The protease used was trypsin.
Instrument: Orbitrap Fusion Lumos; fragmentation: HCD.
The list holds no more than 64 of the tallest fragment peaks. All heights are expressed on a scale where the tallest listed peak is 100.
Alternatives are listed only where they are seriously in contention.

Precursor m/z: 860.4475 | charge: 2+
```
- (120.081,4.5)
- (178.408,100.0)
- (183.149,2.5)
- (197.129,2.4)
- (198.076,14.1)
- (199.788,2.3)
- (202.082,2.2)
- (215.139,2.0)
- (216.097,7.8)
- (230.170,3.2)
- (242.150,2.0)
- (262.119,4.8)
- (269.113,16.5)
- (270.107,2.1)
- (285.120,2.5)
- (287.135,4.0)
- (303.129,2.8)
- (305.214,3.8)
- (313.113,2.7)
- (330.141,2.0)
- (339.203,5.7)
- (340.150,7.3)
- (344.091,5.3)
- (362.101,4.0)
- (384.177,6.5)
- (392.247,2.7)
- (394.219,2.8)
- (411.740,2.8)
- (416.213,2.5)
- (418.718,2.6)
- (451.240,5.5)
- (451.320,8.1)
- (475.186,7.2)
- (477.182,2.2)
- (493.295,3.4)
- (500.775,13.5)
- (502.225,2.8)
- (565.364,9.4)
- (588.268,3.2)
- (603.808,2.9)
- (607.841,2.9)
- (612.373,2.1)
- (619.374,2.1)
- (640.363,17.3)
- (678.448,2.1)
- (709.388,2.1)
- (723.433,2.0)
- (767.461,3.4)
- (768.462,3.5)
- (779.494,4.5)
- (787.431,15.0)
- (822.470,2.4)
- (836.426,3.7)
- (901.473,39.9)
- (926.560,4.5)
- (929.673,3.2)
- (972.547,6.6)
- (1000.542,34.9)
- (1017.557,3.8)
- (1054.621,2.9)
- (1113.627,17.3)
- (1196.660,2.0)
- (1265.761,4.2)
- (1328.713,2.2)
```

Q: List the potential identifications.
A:
#1 [TMTpro]-STFFNVLTNSQAS (0.99)

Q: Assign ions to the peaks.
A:
901.47: b5
1000.54: b6
640.36: b3
1113.63: b7
787.43: b4
972.55: a6
120.08: imm F
287.14: y3-H2O
305.21: cleaved tag
493.30: b2
303.13: internal TNS
392.25: b1
285.12: internal TNS-H2O
416.21: internal LTNS
1328.71: b9
612.37: a3
330.14: internal NSQ
1196.66: b8-H2O

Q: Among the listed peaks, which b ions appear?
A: b1, b2, b3, b4, b5, b6, b7 and b9.

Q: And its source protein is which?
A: Obg-like ATPase 1 (OLA1, Q9NTK5), residues 36 to 48.